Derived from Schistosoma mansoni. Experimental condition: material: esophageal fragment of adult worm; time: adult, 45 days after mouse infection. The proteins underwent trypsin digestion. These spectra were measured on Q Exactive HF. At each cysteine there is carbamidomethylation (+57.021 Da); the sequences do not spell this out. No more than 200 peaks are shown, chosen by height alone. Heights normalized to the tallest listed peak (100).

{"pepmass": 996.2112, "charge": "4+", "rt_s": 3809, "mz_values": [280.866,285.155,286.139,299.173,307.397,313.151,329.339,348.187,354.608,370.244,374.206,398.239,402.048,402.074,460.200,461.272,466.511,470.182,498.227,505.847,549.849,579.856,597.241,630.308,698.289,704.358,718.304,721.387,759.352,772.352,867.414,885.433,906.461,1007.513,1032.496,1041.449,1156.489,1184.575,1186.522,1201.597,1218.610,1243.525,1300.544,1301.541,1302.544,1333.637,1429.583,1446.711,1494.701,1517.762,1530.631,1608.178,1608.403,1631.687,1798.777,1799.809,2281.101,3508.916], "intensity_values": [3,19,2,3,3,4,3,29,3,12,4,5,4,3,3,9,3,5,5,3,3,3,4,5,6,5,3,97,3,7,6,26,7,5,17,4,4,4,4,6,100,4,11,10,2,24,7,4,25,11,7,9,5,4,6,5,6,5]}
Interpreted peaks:
y3: 348.19
y4: 461.27
y6: 721.39
y8: 906.46
y9: 1007.51
y11: 1218.61
y12: 1333.64
y13: 1446.71
y14: 1517.76
b3: 285.16
b4: 398.24
b8: 772.35
b9: 885.43
b10: 1032.50
y6-NH3: 704.36
b9-H2O: 867.41
a4: 370.24
DGL internal: 286.14
QGI internal: 299.17
PNT internal: 313.15
PYI internal: 374.21
TCHA internal: 470.18
PNTGQ internal: 498.23
Putative peptide: VQGISDDGLFTTTEGSDTELTCHAIDPNTGQPYISNK
Estimated confidence: 90%
Modified residues: only the fixed ones
Elemental formula: C168H261N45O65S
Calculated mass: 3980.8222 Da
Mass error: -1.6 ppm
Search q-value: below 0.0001
Neutral mass: 3980.816 Da